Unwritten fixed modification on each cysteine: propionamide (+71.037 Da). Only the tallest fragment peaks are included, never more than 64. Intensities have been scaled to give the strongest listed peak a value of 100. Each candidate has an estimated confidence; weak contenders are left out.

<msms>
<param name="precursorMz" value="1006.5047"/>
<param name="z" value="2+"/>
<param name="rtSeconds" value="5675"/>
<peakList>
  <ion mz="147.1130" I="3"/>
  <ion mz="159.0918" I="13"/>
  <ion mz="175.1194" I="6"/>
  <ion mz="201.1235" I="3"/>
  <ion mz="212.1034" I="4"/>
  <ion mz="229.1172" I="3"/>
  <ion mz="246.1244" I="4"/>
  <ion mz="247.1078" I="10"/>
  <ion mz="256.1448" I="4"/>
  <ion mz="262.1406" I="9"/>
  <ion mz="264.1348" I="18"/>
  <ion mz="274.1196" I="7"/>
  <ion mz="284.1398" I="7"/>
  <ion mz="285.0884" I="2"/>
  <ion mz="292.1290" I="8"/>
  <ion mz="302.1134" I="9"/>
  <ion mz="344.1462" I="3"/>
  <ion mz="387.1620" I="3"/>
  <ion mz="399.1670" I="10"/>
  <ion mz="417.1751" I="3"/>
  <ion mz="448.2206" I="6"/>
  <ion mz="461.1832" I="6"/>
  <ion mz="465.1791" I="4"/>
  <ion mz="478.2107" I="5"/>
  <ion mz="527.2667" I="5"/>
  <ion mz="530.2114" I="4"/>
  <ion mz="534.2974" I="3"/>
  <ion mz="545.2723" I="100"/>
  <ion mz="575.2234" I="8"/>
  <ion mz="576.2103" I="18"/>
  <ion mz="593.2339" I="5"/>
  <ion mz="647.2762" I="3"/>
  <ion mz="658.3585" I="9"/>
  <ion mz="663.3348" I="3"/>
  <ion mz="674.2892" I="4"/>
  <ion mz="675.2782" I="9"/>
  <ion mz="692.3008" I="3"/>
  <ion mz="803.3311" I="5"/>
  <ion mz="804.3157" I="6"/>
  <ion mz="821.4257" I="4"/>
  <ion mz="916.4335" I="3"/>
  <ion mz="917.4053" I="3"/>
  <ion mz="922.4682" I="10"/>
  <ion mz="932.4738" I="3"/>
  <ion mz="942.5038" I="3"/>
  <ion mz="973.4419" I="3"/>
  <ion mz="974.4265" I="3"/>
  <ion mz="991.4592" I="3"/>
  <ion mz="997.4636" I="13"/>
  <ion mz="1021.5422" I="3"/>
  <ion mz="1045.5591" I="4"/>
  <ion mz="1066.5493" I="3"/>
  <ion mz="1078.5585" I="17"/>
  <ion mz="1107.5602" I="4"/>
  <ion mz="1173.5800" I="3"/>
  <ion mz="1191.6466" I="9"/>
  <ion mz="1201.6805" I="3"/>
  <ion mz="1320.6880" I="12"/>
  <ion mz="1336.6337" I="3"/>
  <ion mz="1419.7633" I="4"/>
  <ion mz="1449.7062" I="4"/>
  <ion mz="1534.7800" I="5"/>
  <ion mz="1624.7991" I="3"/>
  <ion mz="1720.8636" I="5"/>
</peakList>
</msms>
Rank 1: QYWDVELGVTYIPWDK (high, 90%)
Modified residues: none | Elemental formula: C97H134N20O27 | Calculated monoisotopic mass: 2010.9727 Da | Error: +11.0 ppm | Intensity explained: 82% | Bond coverage: 14 of 15 | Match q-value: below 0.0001 | Source protein: SR-related and CTD-associated factor 4 (SCAF4, O95104) | Protein positions: 591-606 | Organism: Homo sapiens | Precursor neutral mass: 2010.995 Da | Order not fixed by the main ion series: Q1-Y2
Ion assignments:
147.1130 y1
262.1406 y2
448.2206 y3
545.2723 y4
658.3585 y5
821.4257 y6
922.4682 y7
1021.5422 y8
1078.5585 y9
1191.6466 y10
1320.6880 y11
1419.7633 y12
1534.7800 y13
1720.8636 y14
292.1290 b2
478.2107 b3
593.2339 b4
692.3008 b5
991.4592 b8
527.2667 y4-H2O
274.1196 b2-H2O
461.1832 b3-NH3
575.2234 b4-H2O
576.2103 b4-NH3
674.2892 b5-H2O
675.2782 b5-NH3
803.3311 b6-H2O
804.3157 b6-NH3
916.4335 b7-H2O
917.4053 b7-NH3
973.4419 b8-H2O
974.4265 b8-NH3
1336.6337 b11-H2O
1449.7062 b12-H2O
264.1348 a2
201.1235 internal VT
229.1172 internal VE
256.1448 internal PW-CO
284.1398 internal PW
302.1134 internal WD
344.1462 internal DVE
399.1670 internal PWD
465.1791 internal YWD
159.0918 imm(W)

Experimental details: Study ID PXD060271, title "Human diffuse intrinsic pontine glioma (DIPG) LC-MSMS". Origin (species): Homo sapiens. Proteins were digested with trypsin. The instrument in this experiment was Q Exactive HF; ions were fragmented by HCD.